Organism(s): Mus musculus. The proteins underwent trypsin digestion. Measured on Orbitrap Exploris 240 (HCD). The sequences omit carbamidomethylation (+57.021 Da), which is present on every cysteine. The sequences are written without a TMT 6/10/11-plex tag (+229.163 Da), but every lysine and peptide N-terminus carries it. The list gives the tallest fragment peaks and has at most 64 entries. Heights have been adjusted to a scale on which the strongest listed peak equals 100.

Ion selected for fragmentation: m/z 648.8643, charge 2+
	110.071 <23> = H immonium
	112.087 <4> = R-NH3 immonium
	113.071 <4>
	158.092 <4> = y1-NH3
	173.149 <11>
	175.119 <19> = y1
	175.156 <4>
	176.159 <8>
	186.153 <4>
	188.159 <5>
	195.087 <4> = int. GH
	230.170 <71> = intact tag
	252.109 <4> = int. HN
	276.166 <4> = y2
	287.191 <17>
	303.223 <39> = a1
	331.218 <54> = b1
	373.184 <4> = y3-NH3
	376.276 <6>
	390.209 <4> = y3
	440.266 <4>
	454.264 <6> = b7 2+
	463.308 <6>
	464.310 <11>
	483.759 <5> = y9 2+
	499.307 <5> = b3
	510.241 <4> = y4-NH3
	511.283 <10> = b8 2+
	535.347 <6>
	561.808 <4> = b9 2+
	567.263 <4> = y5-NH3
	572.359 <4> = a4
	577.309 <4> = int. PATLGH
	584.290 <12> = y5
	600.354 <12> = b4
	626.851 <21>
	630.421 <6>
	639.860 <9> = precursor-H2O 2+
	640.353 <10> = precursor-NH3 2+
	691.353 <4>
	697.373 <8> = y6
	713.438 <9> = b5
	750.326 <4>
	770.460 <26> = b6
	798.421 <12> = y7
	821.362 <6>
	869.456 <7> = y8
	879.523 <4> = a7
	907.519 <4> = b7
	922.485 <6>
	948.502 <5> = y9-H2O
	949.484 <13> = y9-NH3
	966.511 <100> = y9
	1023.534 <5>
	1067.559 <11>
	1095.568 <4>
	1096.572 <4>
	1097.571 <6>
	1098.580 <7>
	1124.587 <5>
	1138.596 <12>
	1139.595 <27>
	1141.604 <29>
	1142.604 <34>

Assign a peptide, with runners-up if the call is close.
TPATLGHNTR, almost certain, 99%

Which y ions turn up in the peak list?
y1, y2, y3, y5, y6, y7, y8 and y9.

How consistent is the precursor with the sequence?
The calculated m/z is 648.8647, so the error is -0.6 ppm.

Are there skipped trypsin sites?
None.

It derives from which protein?
UDP-glucuronosyltransferase 2B17 (Ugt2b17, P17717), residues 344 to 353; the same sequence is also encoded elsewhere (other genes: 3).